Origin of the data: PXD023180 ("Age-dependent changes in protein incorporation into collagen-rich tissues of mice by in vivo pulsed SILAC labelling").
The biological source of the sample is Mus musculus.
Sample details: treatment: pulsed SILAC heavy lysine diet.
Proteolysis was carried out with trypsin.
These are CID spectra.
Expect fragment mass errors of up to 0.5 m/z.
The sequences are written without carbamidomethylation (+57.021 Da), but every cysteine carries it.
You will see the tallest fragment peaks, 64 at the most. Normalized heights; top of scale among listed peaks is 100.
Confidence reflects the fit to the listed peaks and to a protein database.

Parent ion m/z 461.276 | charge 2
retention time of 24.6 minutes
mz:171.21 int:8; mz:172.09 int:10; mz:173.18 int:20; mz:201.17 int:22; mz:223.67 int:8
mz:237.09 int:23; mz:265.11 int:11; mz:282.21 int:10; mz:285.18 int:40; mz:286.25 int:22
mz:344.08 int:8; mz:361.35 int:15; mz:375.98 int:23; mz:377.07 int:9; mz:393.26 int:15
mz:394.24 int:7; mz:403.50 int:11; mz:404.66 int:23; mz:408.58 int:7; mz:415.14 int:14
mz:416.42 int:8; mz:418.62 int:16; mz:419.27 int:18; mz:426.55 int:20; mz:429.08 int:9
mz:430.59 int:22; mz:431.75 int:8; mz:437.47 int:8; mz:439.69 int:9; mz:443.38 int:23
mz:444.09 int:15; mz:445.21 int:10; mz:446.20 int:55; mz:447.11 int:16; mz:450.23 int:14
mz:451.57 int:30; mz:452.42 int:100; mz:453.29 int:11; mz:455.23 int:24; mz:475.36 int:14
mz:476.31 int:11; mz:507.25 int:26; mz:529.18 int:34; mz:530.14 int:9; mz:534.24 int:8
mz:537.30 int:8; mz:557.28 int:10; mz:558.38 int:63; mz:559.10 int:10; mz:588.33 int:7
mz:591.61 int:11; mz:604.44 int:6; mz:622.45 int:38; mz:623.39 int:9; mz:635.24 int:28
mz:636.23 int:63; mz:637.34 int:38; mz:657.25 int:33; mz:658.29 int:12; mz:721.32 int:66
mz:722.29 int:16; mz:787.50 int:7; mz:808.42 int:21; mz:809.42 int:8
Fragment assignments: 344.08 (y3 +GK[Label:13C(6)]K[Label:13C(6)]), 507.25 (y4 +Y), 622.45 (y5 +D), 721.32 (y6 +V), 361.35 (y6++), 808.42 (y7 +S), 404.66 (y7++), 201.17 (b2 +LS), 415.14 (b4 +VD), 635.24 (b6 +YG), 604.44 (y5-H2O), 282.21 (b3-H2O), 173.18 (a2), 452.42 (p-H2O++), 623.39 (y5 13C), 722.29 (y6 13C), 809.42 (y7 13C)
Ranked matches:
- LSVDYGK[Label:13C(6)]K[Label:13C(6)] [almost certain]
Modifications: a heavy SILAC label on K7 and a heavy SILAC label on K8; Elemental formula: C29[13C]12H68N10O13; Monoisotopic mass: 920.5370 Da; Intensity explained: 34%; Bonds covered: 6 of 7; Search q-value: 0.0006; Observed mass: 920.537 Da; Order not shown by the fragments: none